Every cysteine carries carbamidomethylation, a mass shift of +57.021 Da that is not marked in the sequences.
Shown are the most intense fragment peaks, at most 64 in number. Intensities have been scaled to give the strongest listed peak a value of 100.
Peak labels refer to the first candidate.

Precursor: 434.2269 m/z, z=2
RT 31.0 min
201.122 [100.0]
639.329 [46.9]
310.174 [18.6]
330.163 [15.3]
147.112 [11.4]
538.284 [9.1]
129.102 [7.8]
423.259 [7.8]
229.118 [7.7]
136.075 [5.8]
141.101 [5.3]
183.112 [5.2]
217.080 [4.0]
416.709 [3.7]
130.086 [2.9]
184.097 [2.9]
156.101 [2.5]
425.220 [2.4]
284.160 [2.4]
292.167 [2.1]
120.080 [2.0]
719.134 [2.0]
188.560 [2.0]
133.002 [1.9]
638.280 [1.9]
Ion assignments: 129.10 y1-H2O, 130.09 y1-NH3, 136.08 imm(Y), 147.11 y1, 201.12 a2, 217.08 int(TD), 229.12 b2, 310.17 y2, 330.16 b3, 423.26 y3, 425.22 precursor-H2O(2+), 538.28 y4, 639.33 y5
Proposed sequence: DLTDLYK, 30% or DLTDIYK, 30% or DITDLYK, 30%
Mass alone cannot separate the I and L versions.

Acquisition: The digesting enzyme was trypsin. Instrument: Orbitrap Exploris 480, HCD.